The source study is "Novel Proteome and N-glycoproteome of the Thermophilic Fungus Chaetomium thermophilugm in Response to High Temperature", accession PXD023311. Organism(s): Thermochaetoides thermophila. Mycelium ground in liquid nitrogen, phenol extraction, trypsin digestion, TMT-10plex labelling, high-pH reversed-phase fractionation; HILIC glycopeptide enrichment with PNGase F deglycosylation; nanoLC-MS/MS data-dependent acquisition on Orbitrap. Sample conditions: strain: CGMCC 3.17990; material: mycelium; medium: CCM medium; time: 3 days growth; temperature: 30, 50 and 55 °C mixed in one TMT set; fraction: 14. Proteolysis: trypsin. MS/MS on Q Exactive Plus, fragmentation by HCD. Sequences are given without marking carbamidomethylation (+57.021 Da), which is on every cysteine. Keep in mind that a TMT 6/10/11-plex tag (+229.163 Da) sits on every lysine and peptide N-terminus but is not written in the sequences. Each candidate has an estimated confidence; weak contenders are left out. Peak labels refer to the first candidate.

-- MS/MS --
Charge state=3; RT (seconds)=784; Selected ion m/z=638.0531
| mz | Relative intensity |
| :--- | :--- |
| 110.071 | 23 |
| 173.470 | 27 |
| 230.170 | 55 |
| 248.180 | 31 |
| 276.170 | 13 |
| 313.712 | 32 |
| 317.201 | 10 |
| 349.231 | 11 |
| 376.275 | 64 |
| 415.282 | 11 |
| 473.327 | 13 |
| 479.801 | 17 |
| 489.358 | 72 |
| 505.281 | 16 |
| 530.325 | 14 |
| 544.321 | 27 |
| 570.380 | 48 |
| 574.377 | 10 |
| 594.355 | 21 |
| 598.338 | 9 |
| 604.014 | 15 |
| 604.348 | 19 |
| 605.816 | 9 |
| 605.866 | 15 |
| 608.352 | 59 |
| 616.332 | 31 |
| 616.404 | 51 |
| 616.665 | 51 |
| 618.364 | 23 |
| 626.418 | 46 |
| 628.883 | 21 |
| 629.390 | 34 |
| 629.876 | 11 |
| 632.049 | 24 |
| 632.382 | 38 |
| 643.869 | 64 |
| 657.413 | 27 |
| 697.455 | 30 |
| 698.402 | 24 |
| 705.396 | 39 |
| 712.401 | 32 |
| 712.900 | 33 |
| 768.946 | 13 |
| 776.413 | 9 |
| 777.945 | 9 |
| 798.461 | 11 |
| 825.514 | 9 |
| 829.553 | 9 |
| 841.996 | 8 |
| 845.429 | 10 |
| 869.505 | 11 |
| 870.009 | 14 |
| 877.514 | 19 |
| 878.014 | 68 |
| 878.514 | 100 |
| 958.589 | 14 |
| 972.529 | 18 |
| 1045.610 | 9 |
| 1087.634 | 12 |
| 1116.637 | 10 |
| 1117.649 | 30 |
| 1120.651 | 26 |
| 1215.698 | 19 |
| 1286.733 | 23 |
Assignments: y2 489.358 | y1 376.275 | b7++ 643.869 | b6++ 608.352 | tag ion 230.170 | y3 626.418 | prec-NH3+++ 632.382 | b8++ isotope 712.900 | b8++ 712.401 | y3++ 313.712 | y4 697.455 | b5++ 544.321 | prec-H2O+++ 632.049 | immonium H 110.071 | b7 1286.733 | b6 1215.698 | b4++ 479.801 | b4 958.589 | b9++ 768.946 | b5 1087.634 | y4++ 349.231 | b3++ 415.282 | y5 825.514 | b3 829.553
Top hit: KLEEQ[Deamidated]QAHLK - firm, 99%
Formula: C77[13C]12H149N18[15N]3O24; Calculated mass: 1911.1398 Da; Matched intensity: 44%; From protein: ATPase inhibitor, mitochondrial (CTHT_0054400, G0SBQ4); Species: Chaetomium thermophilum